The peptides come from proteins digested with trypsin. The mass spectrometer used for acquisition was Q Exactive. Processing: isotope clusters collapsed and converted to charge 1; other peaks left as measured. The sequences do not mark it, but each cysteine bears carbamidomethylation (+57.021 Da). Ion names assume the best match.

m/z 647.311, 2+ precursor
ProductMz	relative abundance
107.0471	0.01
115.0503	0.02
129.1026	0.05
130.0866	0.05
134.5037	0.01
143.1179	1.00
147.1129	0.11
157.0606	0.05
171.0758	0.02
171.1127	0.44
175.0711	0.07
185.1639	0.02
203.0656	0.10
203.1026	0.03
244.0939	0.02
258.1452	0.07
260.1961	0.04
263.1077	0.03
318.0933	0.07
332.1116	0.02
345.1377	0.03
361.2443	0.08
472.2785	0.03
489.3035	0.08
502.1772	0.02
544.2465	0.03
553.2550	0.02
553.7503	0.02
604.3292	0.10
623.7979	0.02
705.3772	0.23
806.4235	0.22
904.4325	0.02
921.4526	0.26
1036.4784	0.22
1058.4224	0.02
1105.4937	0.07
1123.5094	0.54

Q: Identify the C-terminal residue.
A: The residue is lysine (K).

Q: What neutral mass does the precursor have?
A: From (m/z − 1.00728) × 2 we get 1292.607 Da.

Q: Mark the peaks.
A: y1 (147.1129); y2 (260.1961); y3 (361.2443); y4 (489.3035); y5 (604.3292); y6 (705.3772); y7 (806.4235); y8 (921.4526); y9 (1036.4784); y10 (1123.5094); b2 (171.1127); b3 (258.1452); y1-H2O (129.1026); y1-NH3 (130.0866); y4-NH3 (472.2785); y8-NH3 (904.4325); y10-H2O (1105.4937); y10-H2O^2+ (553.2550); y10-NH3^2+ (553.7503); a2 (143.1179); internal-SD-CO (175.0711); internal-SD (203.0656); internal-TT (203.1026); internal-DQ (244.0939); internal-SDD (318.0933); internal-DDT (332.1116); internal-TDQ (345.1377)

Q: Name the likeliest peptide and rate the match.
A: GLSDDTTDQTLK
Posterior probability: 99%

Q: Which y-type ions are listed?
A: y1, y2, y3, y4, y5, y6, y7, y8, y9 and y10.

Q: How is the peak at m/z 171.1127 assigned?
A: Assignment for m/z 171.1127: b2, i.e. the first 2 residues (GL), charge 1+.